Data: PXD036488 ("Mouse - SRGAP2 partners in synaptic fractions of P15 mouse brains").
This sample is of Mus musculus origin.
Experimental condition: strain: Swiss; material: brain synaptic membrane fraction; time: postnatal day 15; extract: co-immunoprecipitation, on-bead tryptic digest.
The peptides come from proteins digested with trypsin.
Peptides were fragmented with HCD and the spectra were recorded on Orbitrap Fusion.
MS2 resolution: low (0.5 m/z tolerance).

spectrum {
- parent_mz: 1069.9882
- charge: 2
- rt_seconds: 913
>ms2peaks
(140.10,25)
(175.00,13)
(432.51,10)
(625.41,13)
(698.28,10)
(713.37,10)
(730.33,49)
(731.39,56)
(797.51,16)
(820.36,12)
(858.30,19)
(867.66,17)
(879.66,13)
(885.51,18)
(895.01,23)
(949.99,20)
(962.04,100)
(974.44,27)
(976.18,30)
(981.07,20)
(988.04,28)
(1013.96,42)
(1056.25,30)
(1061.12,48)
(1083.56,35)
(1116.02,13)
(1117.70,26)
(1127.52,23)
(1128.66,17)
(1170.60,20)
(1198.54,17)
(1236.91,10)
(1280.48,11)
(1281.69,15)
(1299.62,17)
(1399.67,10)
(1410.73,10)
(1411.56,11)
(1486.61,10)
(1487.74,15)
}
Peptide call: SEPSDHSTQSPQQPSNGSLR 0.99
PTMs: none; Molecular formula: C85H135N29O36; Theoretical neutral mass: 2137.9625 Da; Mass error: -0.3 ppm; Explained intensity: 43%; Backbone bonds with an ion: 9 of 19; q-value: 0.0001; From protein: Tight junction protein 1 (Tjp1, P39447); Taxon: Mus musculus; Precursor neutral mass: 2137.962 Da; Residues the ladder does not order: S1-E2, P3-H6, T8-Q9, P11-Q12, P14-S15, N16-L19
Peak assignments:
- 175.00: y1
- 625.41: a6
- 713.37: y7-17
- 730.33: y7
- 797.51: b15(2+)
- 858.30: y8
- 962.04: y18(2+)
- 1056.25: b10
- 1061.12: prec-18(2+)
- 1083.56: y10
- 1170.60: y11
- 1281.69: b12 or y12-17
- 1399.67: y13
- 1486.61: y14